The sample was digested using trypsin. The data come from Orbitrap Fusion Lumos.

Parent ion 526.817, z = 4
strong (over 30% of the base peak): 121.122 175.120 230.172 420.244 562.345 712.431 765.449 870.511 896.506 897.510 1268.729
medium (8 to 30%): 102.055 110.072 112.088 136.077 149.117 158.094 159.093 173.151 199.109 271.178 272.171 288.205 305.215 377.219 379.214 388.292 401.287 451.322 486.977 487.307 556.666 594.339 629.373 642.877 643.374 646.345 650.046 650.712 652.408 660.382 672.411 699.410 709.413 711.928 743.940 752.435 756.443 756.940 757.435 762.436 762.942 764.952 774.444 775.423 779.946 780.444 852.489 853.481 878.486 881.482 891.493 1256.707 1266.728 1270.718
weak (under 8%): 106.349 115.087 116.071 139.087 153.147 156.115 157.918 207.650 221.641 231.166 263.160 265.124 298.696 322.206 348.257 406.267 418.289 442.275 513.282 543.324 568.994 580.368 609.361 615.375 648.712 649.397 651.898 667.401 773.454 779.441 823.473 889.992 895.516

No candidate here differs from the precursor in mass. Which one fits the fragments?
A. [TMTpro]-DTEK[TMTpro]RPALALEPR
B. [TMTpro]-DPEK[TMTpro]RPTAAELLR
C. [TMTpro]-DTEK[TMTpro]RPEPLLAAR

Result: B, [TMTpro]-DPEK[TMTpro]RPTAAELLR. Count of matched b and y ions: 4 for A, 12 for B and 3 for C.

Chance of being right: 0.99
Explained peaks: y1 175.12 | y2 288.21 | y3 401.29 | y6 672.41 | y7 773.45 | y8 870.51 | y10^3 486.98 | y12^3 562.35 | b1 420.24 | b3 646.35 | b8^2 752.44 | b10^2 852.49 | y1-NH3 158.09 | y2-NH3 271.18 | y7-NH3 756.44 | y8-NH3 853.48 | b5-NH3^2 609.36 | b8-NH3^2 743.94 | b9-NH3^2 779.44 | immonium E 102.06 | immonium R-NH3 112.09 | whole tag 305.22 | y10^3 13C 487.31 | b9-NH3^2 13C 779.95 | b9-NH3^2 13C2 780.44